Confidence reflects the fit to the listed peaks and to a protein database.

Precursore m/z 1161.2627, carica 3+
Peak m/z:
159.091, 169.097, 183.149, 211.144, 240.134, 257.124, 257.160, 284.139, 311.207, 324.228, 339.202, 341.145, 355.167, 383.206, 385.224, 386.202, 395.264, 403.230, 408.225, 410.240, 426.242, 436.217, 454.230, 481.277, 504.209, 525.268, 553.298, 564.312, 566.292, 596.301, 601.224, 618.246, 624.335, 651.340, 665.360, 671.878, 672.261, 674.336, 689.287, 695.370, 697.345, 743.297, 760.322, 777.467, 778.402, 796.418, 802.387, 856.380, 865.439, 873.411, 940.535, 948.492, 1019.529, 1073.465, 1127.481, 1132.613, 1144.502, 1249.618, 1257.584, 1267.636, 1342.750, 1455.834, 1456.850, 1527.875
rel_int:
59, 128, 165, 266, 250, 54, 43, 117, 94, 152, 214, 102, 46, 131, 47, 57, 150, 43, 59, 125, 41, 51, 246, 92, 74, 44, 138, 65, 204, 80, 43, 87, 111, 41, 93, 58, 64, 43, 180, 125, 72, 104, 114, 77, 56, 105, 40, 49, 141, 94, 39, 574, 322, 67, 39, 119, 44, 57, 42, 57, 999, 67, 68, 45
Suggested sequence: DVPAAVAATSPTWPENYNAAIPLIAPWVYQQK
How sure: 90%
Mods: none
Monoisotopic mass: 3480.7718 Da
Intensity explained: 79%
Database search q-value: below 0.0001
From protein: Uncharacterized protein (SPO1748, Q5LSL9)
Location: 47-78
Neutral mass: 3480.766 Da
Order not shown by the fragments: D1-A5, S10-W13, P14-A20, P22-L23, P26-W27, Q30-K32
Assignments:
* 159.091 = imm W
* 169.097 = int. PA
* 183.149 = int. IP-CO
* 211.144 = int. IP
* 240.134 = int. PAA
* 257.124 = int. QQ
* 257.160 = y2-H2O
* 284.139 = int. WP
* 324.228 = int. IPL
* 339.202 = int. VPAA
* 341.145 = int. PEN
* 383.206 = int. PWV
* 386.202 = y3-NH3
* 395.264 = int. AIPL
* 403.230 = y3
* 410.240 = int. PAAVA
* 436.217 = b5-H2O
* 454.230 = b5
* 481.277 = int. PAAVAA
* 504.209 = int. PENY
* 553.298 = b6
* 566.292 = y4
* 624.335 = b7
* 665.360 = y5
* 671.878 = y11++
* 689.287 = int. PENYNA
* 695.370 = b8
* 778.402 = b9-H2O
* 796.418 = b9
* 802.387 = int. PWVYQQ
* 865.439 = b10-H2O
* 948.492 = y7
* 1019.529 = y8
* 1132.613 = y9
* 1249.618 = b13-H2O
* 1267.636 = b13
* 1342.750 = y11
* 1455.834 = y12

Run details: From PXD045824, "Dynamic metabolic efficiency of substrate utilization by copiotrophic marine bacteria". The study covers Alteromonas macleodii and Ruegeria pomeroyi DSS-3. Recorded for this sample: strain: DSS-3; material: cells; medium: glucose + acetate. The protease used was trypsin. Analysis was carried out on Orbitrap Fusion.